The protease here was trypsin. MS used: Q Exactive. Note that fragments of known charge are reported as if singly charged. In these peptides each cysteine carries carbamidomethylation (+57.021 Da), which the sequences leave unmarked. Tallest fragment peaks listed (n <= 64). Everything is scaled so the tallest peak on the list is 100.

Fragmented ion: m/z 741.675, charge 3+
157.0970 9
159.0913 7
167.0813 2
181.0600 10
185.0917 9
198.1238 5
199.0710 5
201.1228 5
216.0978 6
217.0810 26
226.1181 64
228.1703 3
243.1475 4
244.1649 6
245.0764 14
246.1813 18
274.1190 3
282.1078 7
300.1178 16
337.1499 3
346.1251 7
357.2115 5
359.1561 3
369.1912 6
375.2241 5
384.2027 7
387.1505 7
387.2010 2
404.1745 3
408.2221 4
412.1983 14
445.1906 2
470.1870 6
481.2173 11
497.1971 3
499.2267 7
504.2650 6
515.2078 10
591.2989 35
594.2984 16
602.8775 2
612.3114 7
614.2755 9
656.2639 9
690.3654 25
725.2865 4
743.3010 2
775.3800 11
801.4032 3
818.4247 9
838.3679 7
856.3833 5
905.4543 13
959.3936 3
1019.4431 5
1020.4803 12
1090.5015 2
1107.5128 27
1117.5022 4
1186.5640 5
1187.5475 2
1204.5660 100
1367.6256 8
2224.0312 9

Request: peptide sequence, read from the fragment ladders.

The neutral mass is 2222.003 Da for the 3+ precursor at m/z 741.675.

Starting from water plus a proton (19.018), the y series reads from the C-terminus:
y2 246.1813: +227.1635 = a gap that could be K + V
y3 375.2241: +129.0428 = E
y4 504.2650: +129.0409 = E
y5 591.2989: +87.0339 = S
y6 690.3654: +99.0665 = V
y7 818.4247: +128.0593 = Q
y8 905.4543: +87.0296 = S
y9 1020.4803: +115.0260 = D
y10 1107.5128: +87.0325 = S
y11 1204.5660: +97.0532 = P
y12 1367.6256: +163.0596 = Y
Going from the last y ion to the whole peptide (MH+): 855.38 = unidentified residues

b ladder, read from the N-terminal end, beginning with a proton (1.007):
b2 245.0764: +244.0691 = a gap that could be D + E, or M(+15.99) + P
b4 470.1870: +225.1106 = a gap that could be P + Q
b5 656.2639: +186.0769 = W
b6 743.3010: +87.0371 = S
b7 856.3833: +113.0823 = L/I
b8 1019.4431: +163.0598 = Y

So far the sequence reads (244.0691 Da)(225.1106 Da)WSLYPSDSQVSEE(227.1635 Da), with masses in place of the unread parts. Read L as L or I.

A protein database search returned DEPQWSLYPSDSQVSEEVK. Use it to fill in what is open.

244.0691 = DE (calculated 244.070)
225.1106 = PQ (calculated 225.111)
227.1635 = VK (calculated 227.163)
Its calculated mass is 2222.002 Da, and the precursor gives 2222.003.

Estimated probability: 99%
Assignments: 246.1813 -> y2; 375.2241 -> y3; 504.2650 -> y4; 591.2989 -> y5; 690.3654 -> y6; 818.4247 -> y7; 905.4543 -> y8; 1020.4803 -> y9; 1107.5128 -> y10; 1204.5660 -> y11; 1367.6256 -> y12; 245.0764 -> b2; 470.1870 -> b4; 656.2639 -> b5; 743.3010 -> b6; 856.3833 -> b7; 1019.4431 -> b8; 228.1703 -> y2-H2O; 357.2115 -> y3-H2O; 801.4032 -> y7-NH3; 1186.5640 -> y11-H2O; 1187.5475 -> y11-NH3; 725.2865 -> b6-H2O; 838.3679 -> b7-H2O; 217.0810 -> a2; 157.0970 -> int. PS-CO; 167.0813 -> int. PS-H2O; 185.0917 -> int. PS; 198.1238 -> int. PQ-CO; 201.1228 -> int. SL; 216.0978 -> int. SQ; 226.1181 -> int. PQ; 274.1190 -> int. WS; 282.1078 -> int. PSD-H2O; 300.1178 -> int. PSD; 346.1251 -> int. SEE; 369.1912 -> int. WSL-H2O; 387.1505 -> int. PSDS; 387.2010 -> int. WSL; 412.1983 -> int. PQW; 445.1906 -> int. VSEE; 499.2267 -> int. PQWS; 515.2078 -> int. PSDSQ; 612.3114 -> int. PQWSL; 614.2755 -> int. PSDSQV; 775.3800 -> int. PQWSLY; 159.0913 -> imm. W